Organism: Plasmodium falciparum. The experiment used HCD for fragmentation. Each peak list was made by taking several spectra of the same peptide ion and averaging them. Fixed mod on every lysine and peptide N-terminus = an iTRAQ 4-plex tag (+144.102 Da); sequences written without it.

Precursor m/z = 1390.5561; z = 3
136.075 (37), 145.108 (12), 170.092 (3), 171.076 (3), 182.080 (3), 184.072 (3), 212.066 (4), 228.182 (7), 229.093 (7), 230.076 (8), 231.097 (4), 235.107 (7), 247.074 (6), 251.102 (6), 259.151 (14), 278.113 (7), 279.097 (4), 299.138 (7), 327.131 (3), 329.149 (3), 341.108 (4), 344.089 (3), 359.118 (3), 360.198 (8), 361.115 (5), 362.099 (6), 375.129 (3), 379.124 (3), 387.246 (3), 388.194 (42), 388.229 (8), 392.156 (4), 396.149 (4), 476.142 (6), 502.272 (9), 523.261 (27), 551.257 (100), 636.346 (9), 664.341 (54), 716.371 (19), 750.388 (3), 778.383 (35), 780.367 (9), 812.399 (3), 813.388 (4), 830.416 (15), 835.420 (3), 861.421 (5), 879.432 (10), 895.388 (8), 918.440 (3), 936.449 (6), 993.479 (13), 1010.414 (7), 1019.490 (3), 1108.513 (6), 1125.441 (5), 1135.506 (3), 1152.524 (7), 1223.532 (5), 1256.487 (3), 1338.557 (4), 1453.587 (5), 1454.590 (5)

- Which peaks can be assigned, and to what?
  136.075 [Y immonium], 145.108 [intact tag], 182.080 [y1], 229.093 [int NN], 230.076 [int ND], 231.097 [int TE], 247.074 [int DM], 251.102 [int DY-CO], 259.151 [b1], 278.113 [int YN], 279.097 [int DY], 299.138 [int YY-CO], 327.131 [int YY], 329.149 [y2], 341.108 [int END-H2O], 359.118 [int END], 360.198 [a2], 361.115 [int NDM], 362.099 [int DMD], 387.246 [int NK], 388.194 [b2], 388.229 [int KD], 392.156 [int YNN], 476.142 [int NDMD], 502.272 [int NKD], 523.261 [a3], 551.257 [b3], 636.346 [a4], 664.341 [b4], 716.371 [y4], 750.388 [a5], 778.383 [b5], 812.399 [y5-H2O], 813.388 [y5-NH3], 830.416 [y5], 861.421 [b6-H2O], 879.432 [b6], 918.440 [b7-H2O], 936.449 [b7], 993.479 [y6], 1019.490 [b8-H2O], 1108.513 [y7], 1135.506 [b9-NH3], 1152.524 [b9], 1223.532 [y8], 1338.557 [y9], 1453.587 [y10], 1454.590 [y10+i]

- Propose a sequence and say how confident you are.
  NEYINTGTDSSTENDMDYYNNMDDDDYNKDFY [confident, 99%]

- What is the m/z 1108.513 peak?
  Peak at m/z 1108.513, assigned y7: the last 7 residues (DYNKDFY), charge 1+.

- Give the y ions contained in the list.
  y1, y2, y4, y5, y6, y7, y8, y9 and y10.

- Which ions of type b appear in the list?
  b1, b2, b3, b4, b5, b6, b7 and b9.